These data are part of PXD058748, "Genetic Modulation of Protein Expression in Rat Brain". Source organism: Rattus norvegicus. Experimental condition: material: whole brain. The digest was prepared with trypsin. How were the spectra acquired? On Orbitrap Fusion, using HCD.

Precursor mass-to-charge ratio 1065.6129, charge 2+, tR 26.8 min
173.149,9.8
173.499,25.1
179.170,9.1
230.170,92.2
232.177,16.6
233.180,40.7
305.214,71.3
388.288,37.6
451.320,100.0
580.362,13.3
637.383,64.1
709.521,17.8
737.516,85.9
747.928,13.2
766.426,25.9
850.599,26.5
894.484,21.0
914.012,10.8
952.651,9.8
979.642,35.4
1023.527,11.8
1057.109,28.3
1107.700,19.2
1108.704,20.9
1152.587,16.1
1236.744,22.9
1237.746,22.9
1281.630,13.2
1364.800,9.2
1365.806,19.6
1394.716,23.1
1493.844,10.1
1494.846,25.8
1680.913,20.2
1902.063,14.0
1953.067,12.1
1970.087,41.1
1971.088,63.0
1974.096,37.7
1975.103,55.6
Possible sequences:
1) [+304.2071]-K[+304.2071]LEQEQEGEK[+304.2071] - confident
Theoretical neutral mass: 2129.2150 Da
Precursor mass error: -1.8 ppm
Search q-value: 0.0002
Fragment matches: 305.21 = tag ion | 451.32 = y1+ | 580.36 = y2+ | 637.38 = y3+ | 709.52 = a1+ | 737.52 = b1+ | 766.43 = y4+ | 850.60 = b2+ | 894.48 = y5+ | 979.64 = b3+ | 1023.53 = y6+ | 1057.11 = prec-NH3++ | 1107.70 = b4+ | 1108.70 = b4+ M+1 | 1236.74 = b5+ | 1237.75 = b5+ M+1 | 1364.80 = b6+ | 1493.84 = b7+